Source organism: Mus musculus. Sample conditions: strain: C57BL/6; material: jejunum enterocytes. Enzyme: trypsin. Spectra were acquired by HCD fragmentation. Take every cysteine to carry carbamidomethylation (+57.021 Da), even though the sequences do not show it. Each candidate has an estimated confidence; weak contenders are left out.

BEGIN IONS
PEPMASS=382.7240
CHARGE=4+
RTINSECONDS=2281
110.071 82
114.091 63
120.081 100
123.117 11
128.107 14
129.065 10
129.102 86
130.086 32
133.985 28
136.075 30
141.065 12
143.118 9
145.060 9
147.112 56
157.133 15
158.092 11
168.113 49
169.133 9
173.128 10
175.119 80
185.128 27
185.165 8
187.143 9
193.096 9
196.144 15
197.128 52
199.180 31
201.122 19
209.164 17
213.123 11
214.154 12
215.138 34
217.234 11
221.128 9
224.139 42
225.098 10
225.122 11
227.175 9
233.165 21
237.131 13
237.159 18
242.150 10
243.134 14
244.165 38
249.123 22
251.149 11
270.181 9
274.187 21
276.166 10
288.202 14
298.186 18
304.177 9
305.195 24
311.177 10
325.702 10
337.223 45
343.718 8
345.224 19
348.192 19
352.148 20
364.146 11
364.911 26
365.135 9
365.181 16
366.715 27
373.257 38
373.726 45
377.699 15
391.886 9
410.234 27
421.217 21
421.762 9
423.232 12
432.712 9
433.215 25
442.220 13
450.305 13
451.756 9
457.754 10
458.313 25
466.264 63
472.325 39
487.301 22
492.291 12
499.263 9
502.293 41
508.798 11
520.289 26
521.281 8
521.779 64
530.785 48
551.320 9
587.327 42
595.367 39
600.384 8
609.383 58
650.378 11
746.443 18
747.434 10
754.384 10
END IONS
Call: QLILEGQHHVVVR, probability 99%
Chemical formula: C68H114N22O18
Calculated monoisotopic mass: 1526.8681 Da
Share of listed intensity explained: 34%
Species: Mus musculus
Observed mass: 1526.867 Da
Ions assigned: 110.071 -> imm H, 158.092 -> y1-NH3, 175.119 -> y1, 214.154 -> a2, 224.139 -> b2-H2O, 225.122 -> b2-NH3, 242.150 -> b2, 274.187 -> y2, 305.195 -> y5²⁺, 311.177 -> y8³⁺, 337.223 -> b3-H2O, 373.257 -> y3, 373.726 -> y6²⁺, 391.886 -> y10³⁺, 450.305 -> b4-H2O, 457.754 -> y8-NH3²⁺, 466.264 -> y8²⁺, 472.325 -> y4, 521.779 -> y9-H2O²⁺, 530.785 -> y9²⁺, 587.327 -> y10²⁺, 609.383 -> y5, 746.443 -> y6